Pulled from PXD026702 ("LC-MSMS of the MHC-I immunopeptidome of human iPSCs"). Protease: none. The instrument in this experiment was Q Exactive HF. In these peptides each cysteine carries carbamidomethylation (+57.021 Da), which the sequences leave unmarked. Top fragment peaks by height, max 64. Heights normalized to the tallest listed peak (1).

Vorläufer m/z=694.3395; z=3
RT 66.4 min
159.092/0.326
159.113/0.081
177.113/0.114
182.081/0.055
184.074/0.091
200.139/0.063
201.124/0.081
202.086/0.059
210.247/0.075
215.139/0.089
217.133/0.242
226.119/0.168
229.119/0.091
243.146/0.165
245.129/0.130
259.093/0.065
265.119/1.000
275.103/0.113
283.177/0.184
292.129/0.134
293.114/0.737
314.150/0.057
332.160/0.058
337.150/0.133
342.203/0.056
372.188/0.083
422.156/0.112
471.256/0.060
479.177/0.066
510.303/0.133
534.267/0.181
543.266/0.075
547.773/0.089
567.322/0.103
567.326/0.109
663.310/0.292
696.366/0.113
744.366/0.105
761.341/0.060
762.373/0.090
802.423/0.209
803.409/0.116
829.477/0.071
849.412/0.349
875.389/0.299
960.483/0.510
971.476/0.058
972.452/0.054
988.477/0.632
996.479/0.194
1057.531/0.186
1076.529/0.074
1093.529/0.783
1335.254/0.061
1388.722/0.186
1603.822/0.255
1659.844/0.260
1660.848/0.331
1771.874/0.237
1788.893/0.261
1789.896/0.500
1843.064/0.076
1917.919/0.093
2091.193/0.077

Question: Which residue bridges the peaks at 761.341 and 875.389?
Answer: Gap of 114.048 observed, consistent with residue mass 114.043 for asparagine (N).

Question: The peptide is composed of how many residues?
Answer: A total of 18 residues.

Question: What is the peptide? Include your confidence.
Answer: YEEGPGKNLPFSVENKWS
ID confidence: secure, 99%

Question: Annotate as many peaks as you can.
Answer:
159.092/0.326 [immonium W]
159.113/0.081 [?]
177.113/0.114 [?]
182.081/0.055 [?]
184.074/0.091 [?]
200.139/0.063 [?]
201.124/0.081 [internal-VE-CO]
202.086/0.059 [?]
210.247/0.075 [?]
215.139/0.089 [?]
217.133/0.242 [internal-PF-CO]
226.119/0.168 [?]
229.119/0.091 [internal-VE]
243.146/0.165 [internal-KN]
245.129/0.130 [internal-PF]
259.093/0.065 [internal-EE]
265.119/1.000 [a2]
275.103/0.113 [b2-H2O]
283.177/0.184 [internal-PGK]
292.129/0.134 [y2]
293.114/0.737 [b2]
314.150/0.057 [?]
332.160/0.058 [y5^2+]
337.150/0.133 [?]
342.203/0.056 [?]
372.188/0.083 [internal-ENK]
422.156/0.112 [b3]
471.256/0.060 [internal-VENK]
479.177/0.066 [b4]
510.303/0.133 [internal-PGKNL]
534.267/0.181 [y4]
543.266/0.075 [b10^2+]
547.773/0.089 [?]
567.322/0.103 [?]
567.326/0.109 [?]
663.310/0.292 [y5]
696.366/0.113 [?]
744.366/0.105 [y6-H2O]
761.341/0.060 [b7]
762.373/0.090 [y6]
802.423/0.209 [?]
803.409/0.116 [?]
829.477/0.071 [?]
849.412/0.349 [y7]
875.389/0.299 [b8]
960.483/0.510 [a9]
971.476/0.058 [?]
972.452/0.054 [?]
988.477/0.632 [b9]
996.479/0.194 [y8]
1057.531/0.186 [?]
1076.529/0.074 [?]
1093.529/0.783 [y9]
1335.254/0.061 [?]
1388.722/0.186 [?]
1603.822/0.255 [?]
1659.844/0.260 [y15]
1660.848/0.331 [y15 isotope]
1771.874/0.237 [b16-H2O]
1788.893/0.261 [y16]
1789.896/0.500 [y16 isotope]
1843.064/0.076 [?]
1917.919/0.093 [y17]
2091.193/0.077 [?]

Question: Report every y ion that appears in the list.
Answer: y2, y4, y5, y6, y7, y8, y9, y15, y16 and y17.

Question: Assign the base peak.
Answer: At m/z 265.119 the ion is a2, which denotes the first 2 residues (YE), charge 1+, minus CO.

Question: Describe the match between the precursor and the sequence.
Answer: Theory gives m/z 694.3373; the error is then +3.1 ppm.